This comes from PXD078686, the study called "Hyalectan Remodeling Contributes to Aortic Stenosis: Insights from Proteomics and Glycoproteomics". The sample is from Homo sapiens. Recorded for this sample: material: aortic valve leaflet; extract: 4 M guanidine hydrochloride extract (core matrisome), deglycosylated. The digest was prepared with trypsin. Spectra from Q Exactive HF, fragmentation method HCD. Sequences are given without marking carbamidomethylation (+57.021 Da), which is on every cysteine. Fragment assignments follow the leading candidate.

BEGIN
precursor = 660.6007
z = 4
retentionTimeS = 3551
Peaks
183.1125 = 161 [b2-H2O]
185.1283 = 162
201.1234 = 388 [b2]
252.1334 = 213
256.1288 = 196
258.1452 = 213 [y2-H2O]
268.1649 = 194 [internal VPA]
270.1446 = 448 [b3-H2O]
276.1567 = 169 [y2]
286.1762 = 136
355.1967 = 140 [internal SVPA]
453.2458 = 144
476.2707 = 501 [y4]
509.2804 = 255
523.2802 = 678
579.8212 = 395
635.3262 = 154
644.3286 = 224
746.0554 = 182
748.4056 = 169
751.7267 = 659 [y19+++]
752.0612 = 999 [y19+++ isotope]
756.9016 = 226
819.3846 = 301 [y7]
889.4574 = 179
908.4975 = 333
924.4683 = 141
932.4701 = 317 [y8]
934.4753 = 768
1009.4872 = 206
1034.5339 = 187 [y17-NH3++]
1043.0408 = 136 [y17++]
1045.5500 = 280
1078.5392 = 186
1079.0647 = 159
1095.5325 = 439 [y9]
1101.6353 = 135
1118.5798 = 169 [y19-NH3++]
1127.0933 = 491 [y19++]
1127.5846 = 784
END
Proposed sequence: ISSVPAINNRLEHLYLNNN[+0.9840]SIEK [uncertain]; ISSVPAINNRLEHLYLN[+0.9840]NNSIEK [outside chance]; ISSVPAINNRLEHLYLNN[+0.9840]NSIEK [outside chance]
The peaks do not settle the modification site.
Protein match: Prolargin (PRELP, P51888); Location: 303-325; Protein's organism: Homo sapiens; Neutral mass: 2638.374 Da